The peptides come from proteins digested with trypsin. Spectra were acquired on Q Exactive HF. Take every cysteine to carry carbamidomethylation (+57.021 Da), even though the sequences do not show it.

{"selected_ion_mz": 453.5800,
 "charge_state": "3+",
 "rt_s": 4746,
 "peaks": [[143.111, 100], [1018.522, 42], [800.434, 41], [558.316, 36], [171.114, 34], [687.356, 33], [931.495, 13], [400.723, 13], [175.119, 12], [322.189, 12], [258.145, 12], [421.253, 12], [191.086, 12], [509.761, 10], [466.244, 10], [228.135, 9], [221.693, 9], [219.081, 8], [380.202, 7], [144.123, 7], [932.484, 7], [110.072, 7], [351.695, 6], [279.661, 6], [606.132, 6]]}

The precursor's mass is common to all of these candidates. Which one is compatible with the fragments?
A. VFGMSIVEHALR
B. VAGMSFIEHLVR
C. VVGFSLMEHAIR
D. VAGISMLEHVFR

Option D: VAGISMLEHVFR. b and y ions matched in the spectrum: 1 for A, 3 for B, 1 for C and 14 for D.

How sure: high, 99%
Peak labels: 110.072 [imm. H] | 171.114 [b2] | 175.119 [y1] | 191.086 [int(SM-CO)] | 219.081 [int(SM)] | 228.135 [b3] | 258.145 [int(GIS)] | 279.661 [y4++] | 322.189 [y2] | 400.723 [y6++] | 421.253 [y3] | 466.244 [y7++] | 509.761 [y8++] | 558.316 [y4] | 687.356 [y5] | 800.434 [y6] | 931.495 [y7] | 1018.522 [y8]